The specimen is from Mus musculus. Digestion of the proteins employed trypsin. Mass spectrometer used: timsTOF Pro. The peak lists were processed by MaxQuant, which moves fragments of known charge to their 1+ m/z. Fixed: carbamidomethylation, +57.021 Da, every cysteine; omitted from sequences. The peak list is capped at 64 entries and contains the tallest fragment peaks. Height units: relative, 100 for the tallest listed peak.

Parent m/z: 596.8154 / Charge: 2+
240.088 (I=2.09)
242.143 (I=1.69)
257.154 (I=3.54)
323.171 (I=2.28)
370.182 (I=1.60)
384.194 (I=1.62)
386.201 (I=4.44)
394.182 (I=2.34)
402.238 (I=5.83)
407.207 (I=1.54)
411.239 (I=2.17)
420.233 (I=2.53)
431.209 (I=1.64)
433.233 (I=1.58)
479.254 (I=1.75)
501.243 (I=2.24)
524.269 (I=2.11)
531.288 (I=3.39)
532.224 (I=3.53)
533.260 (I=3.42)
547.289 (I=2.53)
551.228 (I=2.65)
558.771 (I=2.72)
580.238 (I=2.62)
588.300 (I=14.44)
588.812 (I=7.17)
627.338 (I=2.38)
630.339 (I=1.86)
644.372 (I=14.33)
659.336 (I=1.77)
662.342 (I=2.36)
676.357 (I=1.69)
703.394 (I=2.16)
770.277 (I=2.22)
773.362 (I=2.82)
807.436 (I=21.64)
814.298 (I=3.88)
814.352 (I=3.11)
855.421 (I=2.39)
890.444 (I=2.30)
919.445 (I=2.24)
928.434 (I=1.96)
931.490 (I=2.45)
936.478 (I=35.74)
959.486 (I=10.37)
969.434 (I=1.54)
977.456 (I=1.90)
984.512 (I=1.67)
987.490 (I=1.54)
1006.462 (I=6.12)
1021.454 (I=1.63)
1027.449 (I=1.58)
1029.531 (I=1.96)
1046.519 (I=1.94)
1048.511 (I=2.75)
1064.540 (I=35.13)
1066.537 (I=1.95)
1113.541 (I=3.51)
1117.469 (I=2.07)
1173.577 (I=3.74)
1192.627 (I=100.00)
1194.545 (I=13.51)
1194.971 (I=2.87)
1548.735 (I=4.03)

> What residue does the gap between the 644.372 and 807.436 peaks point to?
The interval measures 163.064 and matches tyrosine (Y), residue mass 163.063.

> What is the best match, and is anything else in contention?
KQEYLEVQR, 0.99

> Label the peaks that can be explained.
  1192.63 parent
  936.48 y7
  1064.54 y8
  807.44 y6
  588.30 parent-NH3²⁺
  644.37 y5
  386.20 b3
  531.29 y4
  627.34 y5-NH3
  662.34 b5
  323.17 b5-NH3²⁺
  919.45 y7-NH3
  501.24 b8-NH3²⁺
  1046.52 y8-H2O